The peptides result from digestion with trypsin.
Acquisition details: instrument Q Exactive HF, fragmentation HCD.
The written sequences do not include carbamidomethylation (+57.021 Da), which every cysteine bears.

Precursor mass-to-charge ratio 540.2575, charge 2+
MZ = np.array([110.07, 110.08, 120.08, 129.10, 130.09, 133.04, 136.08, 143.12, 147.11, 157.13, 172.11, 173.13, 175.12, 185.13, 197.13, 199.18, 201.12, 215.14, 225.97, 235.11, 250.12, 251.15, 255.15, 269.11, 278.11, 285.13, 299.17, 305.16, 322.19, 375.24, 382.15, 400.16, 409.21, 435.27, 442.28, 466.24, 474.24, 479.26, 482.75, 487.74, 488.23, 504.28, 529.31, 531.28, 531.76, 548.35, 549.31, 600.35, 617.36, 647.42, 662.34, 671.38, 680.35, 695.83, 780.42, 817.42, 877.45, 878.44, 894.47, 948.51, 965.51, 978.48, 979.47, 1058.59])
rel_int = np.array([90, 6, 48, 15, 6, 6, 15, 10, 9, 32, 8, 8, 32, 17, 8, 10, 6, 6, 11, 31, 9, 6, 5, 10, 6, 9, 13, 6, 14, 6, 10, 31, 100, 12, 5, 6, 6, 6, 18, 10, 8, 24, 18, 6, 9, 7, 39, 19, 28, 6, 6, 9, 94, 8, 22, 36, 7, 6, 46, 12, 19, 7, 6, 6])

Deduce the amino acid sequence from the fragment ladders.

For the precursor at m/z 540.2575 in charge state 2+, the neutral mass is 1078.500 Da.

The y ladder begins at 19.018 (water plus a proton) and is read from the C-terminus:
y1 175.12: +156.10 = R
y2 322.19: +147.07 = F
y3 435.27: +113.08 = L/I
y4 549.31: +114.04 = N
y5 680.35: +131.04 = M
y6 817.42: +137.07 = H
From the final y ion to the whole peptide (MH+): 262.09 = a gap consistent with D + F, or M + M

That gives (262.09 Da)HMNLFR; these steps do not settle the rest. Leu and Ile weigh the same, so both are written L.

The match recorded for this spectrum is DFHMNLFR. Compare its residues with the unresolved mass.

262.09 = DF (calculated 262.095)
Calculated mass 1078.502 Da; observed 1078.500 Da.

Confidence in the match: 99%
What each peak is: 175.12 y1; 322.19 y2; 435.27 y3; 549.31 y4; 680.35 y5; 817.42 y6; 409.21 y6^2; 482.75 y7^2; 400.16 b3; 305.16 y2-NH3; 382.15 b3-H2O; 235.11 a2; 269.11 HM internal; 285.13 FH internal; 110.07 Imm-H; 120.08 Imm-F
Probable co-eluting peptide: LANYLETVR (2+), giving 185.13 b2; 299.17 b3; 504.28 y4; 617.36 y5; 780.42 y6; 894.47 y7; 965.51 y8